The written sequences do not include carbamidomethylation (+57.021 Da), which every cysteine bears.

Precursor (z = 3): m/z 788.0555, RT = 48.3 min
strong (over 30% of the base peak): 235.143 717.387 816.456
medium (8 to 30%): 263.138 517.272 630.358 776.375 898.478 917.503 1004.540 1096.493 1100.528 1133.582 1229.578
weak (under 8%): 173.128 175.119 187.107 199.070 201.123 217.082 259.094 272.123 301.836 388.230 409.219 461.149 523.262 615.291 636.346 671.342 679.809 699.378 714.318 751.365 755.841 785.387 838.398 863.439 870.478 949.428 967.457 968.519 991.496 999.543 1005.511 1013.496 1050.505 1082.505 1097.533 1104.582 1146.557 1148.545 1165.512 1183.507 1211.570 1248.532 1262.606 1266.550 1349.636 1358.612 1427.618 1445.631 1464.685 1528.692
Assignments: 173.128 [int. TV-CO], 175.119 [y1], 187.107 [int. VS], 199.070 [int. SE-H2O], 201.123 [int. TV], 217.082 [int. SE], 235.143 [a2], 259.094 [int. EE], 263.138 [b2], 388.230 [y3], 409.219 [int. GTLH], 461.149 [int. N[Deamidated]SEE], 517.272 [y4], 615.291 [b11++], 630.358 [y5], 671.342 [b6], 679.809 [b12++], 699.378 [y6-H2O], 714.318 [b13-H2O++], 717.387 [y6], 785.387 [b7], 816.456 [y7], 870.478 [a8], 898.478 [b8], 917.503 [y8], 1004.540 [y9], 1013.496 [b9], 1050.505 [y19++], 1100.528 [b10], 1133.582 [y10], 1211.570 [b11-H2O], 1229.578 [b11], 1262.606 [y11], 1349.636 [y12], 1358.612 [b12], 1427.618 [b13-H2O], 1445.631 [b13], 1464.685 [y13], 1528.692 [b14-H2O]
Shortlist:
* YVGTLHNIN[Deamidated]SEESTVSLENVR (very high, 99%)
PTMs: deamidation on N9; Molecular formula: C100H160N28O38; Backbone bonds with an ion: 15 of 20; Precursor neutral mass: 2361.145 Da; Stretches of unproven order: Y1-V2, G3-H6, N19-V20

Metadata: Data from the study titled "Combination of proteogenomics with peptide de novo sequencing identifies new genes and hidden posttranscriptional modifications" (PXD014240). Sample: Sordaria macrospora. Recorded for this sample: strain: R19027 (wild type); genotype: wild type; genome: PRJNA391581; material: mycelium; time: 7 days; medium: BMM liquid medium; method: trypsin digestion, pH 8. Digestion: trypsin.